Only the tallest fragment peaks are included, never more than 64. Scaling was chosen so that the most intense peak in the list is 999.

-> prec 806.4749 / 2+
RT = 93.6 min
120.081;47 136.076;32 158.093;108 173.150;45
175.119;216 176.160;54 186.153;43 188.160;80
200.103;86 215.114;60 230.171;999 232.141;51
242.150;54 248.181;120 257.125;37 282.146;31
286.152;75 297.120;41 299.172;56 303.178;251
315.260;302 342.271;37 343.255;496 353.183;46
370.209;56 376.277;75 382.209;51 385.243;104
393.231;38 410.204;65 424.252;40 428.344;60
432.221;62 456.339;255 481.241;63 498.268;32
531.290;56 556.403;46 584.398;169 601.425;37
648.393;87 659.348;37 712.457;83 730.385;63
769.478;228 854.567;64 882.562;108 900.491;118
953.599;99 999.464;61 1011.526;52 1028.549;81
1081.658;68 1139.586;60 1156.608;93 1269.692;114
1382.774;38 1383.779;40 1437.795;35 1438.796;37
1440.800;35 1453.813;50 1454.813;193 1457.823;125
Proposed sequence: (tmt)-LLQQGLAQVEAGR [99%]
Modifications: a TMT 6/10/11-plex tag on the N-terminus; Chemical formula: C67[13C]4H123N20[15N]O21; Theoretical neutral mass: 1610.9307 Da; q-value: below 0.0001; From protein: Neurosecretory protein VGF (Vgf, Q0VGU4); Protein positions: 299-311; Taxon: Mus musculus; Stretches of unproven order: none
Identified fragments: 158.093: y1-NH3, 175.119: y1, 200.103: internal-AQ, 215.114: y2-NH3, 230.171: tag ion, 232.141: y2, 242.150: internal-LQ, 257.125: internal-QQ, 286.152: y3-NH3, 299.172: internal-QGL, 303.178: y3, 315.260: a1, 343.255: b1, 370.209: internal-LQQ, 428.344: a2, 432.221: y4, 456.339: b2, 531.290: y5, 556.403: a3, 584.398: b3, 659.348: y6, 712.457: b4, 730.385: y7, 769.478: b5, 854.567: a6, 882.562: b6, 900.491: y9, 953.599: b7, 1011.526: y10-NH3, 1028.549: y10, 1081.658: b8, 1139.586: y11-NH3, 1156.608: y11, 1269.692: y12

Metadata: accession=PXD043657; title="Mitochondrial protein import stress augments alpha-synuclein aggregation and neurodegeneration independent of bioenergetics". Species sampled: Mus musculus. Sample conditions: material: spinal cord, Triton X-100 insoluble fraction; extract: 0.5% Triton X-100 insoluble fraction. The protease here was trypsin. Instrument: Orbitrap Fusion Lumos.